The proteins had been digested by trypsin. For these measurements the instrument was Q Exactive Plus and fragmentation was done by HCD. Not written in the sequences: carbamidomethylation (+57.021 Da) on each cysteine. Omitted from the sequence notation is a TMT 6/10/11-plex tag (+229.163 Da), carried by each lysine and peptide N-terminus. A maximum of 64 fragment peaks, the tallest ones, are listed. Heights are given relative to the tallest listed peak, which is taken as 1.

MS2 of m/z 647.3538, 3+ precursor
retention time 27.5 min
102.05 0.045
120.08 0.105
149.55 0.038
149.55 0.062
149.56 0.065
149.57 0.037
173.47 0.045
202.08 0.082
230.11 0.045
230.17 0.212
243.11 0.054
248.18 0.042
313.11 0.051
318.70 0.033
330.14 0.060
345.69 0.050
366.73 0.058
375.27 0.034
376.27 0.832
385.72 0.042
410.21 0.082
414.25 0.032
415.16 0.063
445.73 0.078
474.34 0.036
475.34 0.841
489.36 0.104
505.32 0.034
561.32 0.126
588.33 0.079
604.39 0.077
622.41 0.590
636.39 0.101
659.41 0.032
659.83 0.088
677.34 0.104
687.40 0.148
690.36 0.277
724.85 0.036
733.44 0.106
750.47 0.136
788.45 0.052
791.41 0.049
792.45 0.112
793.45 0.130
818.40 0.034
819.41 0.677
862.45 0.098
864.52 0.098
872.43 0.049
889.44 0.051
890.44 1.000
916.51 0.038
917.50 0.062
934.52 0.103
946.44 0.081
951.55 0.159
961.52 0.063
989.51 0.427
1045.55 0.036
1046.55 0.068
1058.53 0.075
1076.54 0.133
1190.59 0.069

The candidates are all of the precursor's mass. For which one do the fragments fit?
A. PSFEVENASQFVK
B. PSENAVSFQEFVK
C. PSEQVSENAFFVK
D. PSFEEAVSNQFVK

The answer is PSFEEAVSNQFVK, option D.

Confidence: 0.99
Marked peaks: y1 at 376.27; y2 at 475.34; y3 at 622.41; y4 at 750.47; y5 at 864.52; y6 at 951.55; b2 at 414.25; b3 at 561.32; b4 at 690.36; b5 at 819.41; b6 at 890.44; b7 at 989.51; b8 at 1076.54; b9 at 1190.59; y4-NH3 at 733.44; y6-NH3 at 934.52; b6-H2O at 872.43; b8-H2O at 1058.53; a5 at 791.41; a6 at 862.45; a7 at 961.52; int(SN) at 202.08; int(NQ) at 243.11; int(SNQ) at 330.14; imm E at 102.05; imm F at 120.08; tag ion at 230.17